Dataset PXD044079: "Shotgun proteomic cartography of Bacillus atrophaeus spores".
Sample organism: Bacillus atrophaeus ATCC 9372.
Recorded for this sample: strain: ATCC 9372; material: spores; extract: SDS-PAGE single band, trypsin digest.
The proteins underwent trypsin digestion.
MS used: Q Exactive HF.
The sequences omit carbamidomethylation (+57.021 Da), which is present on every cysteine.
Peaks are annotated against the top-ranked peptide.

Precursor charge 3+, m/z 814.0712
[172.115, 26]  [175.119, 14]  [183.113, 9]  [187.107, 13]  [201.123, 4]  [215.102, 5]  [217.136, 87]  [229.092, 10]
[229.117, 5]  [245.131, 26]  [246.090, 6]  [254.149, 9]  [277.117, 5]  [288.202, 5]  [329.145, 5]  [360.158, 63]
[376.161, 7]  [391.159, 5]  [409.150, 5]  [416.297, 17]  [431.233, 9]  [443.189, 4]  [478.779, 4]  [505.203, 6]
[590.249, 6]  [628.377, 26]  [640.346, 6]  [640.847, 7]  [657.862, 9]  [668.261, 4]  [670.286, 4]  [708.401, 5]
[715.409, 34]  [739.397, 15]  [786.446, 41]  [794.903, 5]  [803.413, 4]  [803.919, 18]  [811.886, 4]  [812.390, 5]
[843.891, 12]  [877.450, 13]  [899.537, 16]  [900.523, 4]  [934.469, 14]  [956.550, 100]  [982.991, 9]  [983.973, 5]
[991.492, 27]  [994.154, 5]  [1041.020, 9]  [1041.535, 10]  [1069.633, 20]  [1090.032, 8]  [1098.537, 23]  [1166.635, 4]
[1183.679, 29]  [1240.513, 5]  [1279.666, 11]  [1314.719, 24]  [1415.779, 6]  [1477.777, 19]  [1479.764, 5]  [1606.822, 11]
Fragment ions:
m/z 175.119: y1
m/z 288.202: y2
m/z 416.297: y3
m/z 628.377: y5
m/z 715.409: y6
m/z 786.446: y7
m/z 899.537: y8
m/z 956.550: y9
m/z 478.779: y9(2+)
m/z 1069.633: y10
m/z 1183.679: y11
m/z 1314.719: y12
m/z 657.862: y12(2+)
m/z 1477.777: y13
m/z 739.397: y13(2+)
m/z 1606.822: y14
m/z 803.919: y14(2+)
m/z 877.450: y15(2+)
m/z 934.469: y16(2+)
m/z 991.492: y17(2+)
m/z 1041.020: y18(2+)
m/z 1098.537: y19(2+)
m/z 245.131: b2
m/z 360.158: b3
m/z 794.903: y14-18(2+)
m/z 1090.032: y19-17(2+)
m/z 670.286: b6-17
m/z 217.136: a2
m/z 187.107: internal DV-28
m/z 201.123: internal LD-28
m/z 215.102: internal DV
m/z 229.092: internal NN
m/z 229.117: internal LD
m/z 246.090: internal MN
m/z 277.117: internal FE
m/z 329.145: internal DVN
m/z 376.161: internal NNF
m/z 391.159: internal NFE
m/z 409.150: internal YMN
m/z 443.189: internal DVNN
m/z 505.203: internal NNFE
Candidate: MLDVNNFEYMNIGLASPDKIR
Chance of being right: 0.99
Modifications: none
Calculated monoisotopic mass: 2439.1927 Da
Mass error: -0.4 ppm
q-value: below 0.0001
Neutral mass: 2439.192 Da
Stretches of unproven order: M1-L2, P17-D18